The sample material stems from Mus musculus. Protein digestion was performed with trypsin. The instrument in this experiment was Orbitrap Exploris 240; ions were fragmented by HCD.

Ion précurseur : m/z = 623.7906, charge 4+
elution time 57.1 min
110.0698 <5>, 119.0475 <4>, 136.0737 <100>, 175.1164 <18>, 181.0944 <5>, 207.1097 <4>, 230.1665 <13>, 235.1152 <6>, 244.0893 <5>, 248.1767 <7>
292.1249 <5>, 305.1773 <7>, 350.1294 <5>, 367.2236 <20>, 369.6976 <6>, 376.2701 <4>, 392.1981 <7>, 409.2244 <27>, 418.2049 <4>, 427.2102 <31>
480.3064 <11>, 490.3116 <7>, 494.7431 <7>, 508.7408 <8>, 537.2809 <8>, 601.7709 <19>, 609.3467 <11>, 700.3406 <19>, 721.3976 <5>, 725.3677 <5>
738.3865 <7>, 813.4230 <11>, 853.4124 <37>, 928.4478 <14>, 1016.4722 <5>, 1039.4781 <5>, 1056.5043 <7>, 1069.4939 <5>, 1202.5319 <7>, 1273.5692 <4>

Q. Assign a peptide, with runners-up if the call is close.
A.
1. (tmt)-HLEEDYADAYQDLYQPHR [99%]

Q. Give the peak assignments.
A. 110.0698 (immonium H) | 136.0737 (immonium Y) | 175.1164 (y1) | 230.1665 (intact tag) | 235.1152 (int(PH)) | 244.0893 (int(QD)) | 292.1249 (int(YQ)) | 305.1773 (b3++) | 350.1294 (int(DYA)) | 367.2236 (b1) | 369.6976 (b4++) | 392.1981 (y3-NH3) | 409.2244 (y3) | 418.2049 (b5-H2O++) | 427.2102 (b5++) | 480.3064 (b2) | 508.7408 (b6++) | 537.2809 (y4) | 601.7709 (b8++) | 609.3467 (b3) | 700.3406 (y5) | 738.3865 (b4) | 813.4230 (y6) | 853.4124 (b5) | 928.4478 (y7) | 1016.4722 (b6) | 1039.4781 (y8-NH3) | 1056.5043 (y8) | 1069.4939 (b7-H2O) | 1202.5319 (b8) | 1273.5692 (b9)

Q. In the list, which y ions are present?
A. y1, y3, y4, y5, y6, y7 and y8.

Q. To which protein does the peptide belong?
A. Voltage-dependent L-type calcium channel subunit beta-3 (Cacnb3, P54285), residues 424 to 441.

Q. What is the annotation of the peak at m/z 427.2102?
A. The peak at m/z 427.2102 belongs to b5++, i.e. the first 5 residues (HLEED), charge 2+.